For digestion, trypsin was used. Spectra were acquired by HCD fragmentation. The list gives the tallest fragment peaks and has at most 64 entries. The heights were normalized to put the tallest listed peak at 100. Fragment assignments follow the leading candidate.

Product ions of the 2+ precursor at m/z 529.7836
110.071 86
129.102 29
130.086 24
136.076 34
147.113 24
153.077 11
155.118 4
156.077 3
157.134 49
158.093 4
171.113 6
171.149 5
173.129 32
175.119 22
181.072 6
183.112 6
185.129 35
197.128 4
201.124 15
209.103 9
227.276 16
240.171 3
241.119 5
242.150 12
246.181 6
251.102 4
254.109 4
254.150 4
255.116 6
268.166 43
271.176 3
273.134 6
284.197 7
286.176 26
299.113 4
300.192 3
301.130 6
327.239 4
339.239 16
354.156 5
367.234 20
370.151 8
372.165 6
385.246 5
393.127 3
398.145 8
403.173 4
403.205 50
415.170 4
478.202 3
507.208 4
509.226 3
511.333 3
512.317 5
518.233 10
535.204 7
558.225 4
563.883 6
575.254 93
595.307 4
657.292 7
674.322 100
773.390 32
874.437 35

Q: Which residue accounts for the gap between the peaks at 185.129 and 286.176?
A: Spacing 101.047 -> threonine (T), residue mass 101.048.

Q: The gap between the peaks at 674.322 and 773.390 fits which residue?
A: Taking the difference yields 99.068, in agreement with valine (V), residue mass 99.068.

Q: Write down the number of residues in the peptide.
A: Residues: 11.

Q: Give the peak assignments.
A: 175.119 y1, 403.205 y4, 518.233 y5, 575.254 y6, 674.322 y7, 773.390 y8, 874.437 y9, 185.129 b2, 286.176 b3, 385.246 b4, 158.093 y1-NH3, 558.225 y6-NH3, 657.292 y7-NH3, 268.166 b3-H2O, 367.234 b4-H2O, 157.134 a2, 173.129 internal TV-CO, 183.112 internal TV-H2O, 201.124 internal TV, 300.192 internal TVV

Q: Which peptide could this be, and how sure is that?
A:
* ALTVVGDGNGR, probability 99%

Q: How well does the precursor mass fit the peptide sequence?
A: The theoretical m/z is 529.7831, which gives an error of +1.0 ppm.